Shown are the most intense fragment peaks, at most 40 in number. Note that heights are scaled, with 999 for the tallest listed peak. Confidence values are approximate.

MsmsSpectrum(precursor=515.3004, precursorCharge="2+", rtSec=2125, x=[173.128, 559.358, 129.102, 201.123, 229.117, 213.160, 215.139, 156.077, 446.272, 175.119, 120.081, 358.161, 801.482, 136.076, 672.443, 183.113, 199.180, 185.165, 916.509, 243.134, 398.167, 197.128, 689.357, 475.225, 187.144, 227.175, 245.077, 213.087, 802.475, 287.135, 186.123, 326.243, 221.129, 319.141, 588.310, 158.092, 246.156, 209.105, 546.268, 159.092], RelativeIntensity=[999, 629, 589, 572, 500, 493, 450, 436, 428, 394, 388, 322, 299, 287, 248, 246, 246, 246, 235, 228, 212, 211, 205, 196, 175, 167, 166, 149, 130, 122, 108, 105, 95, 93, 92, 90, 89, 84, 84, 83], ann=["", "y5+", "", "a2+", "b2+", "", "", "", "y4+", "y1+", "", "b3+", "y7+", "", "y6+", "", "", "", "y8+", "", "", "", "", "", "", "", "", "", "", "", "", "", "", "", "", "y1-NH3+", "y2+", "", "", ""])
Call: LDEIISIAR (confident, 99%)
Mods: none
Mass error: -0.4 ppm
Matched intensity: 35%
Bonds covered: 7 of 8
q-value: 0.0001
From protein: 60S ribosomal protein L12 (AA0117_g1226, A0A177DYG5)
Protein positions: 106-114
Observed mass: 1028.586 Da
Termini: one end was not made by the enzyme

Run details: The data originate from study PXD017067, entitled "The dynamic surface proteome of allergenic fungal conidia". Experimental condition: organism: Alternaria alternata; material: resting conidia. Proteolytic enzyme: trypsin. The spectra were recorded on Q Exactive.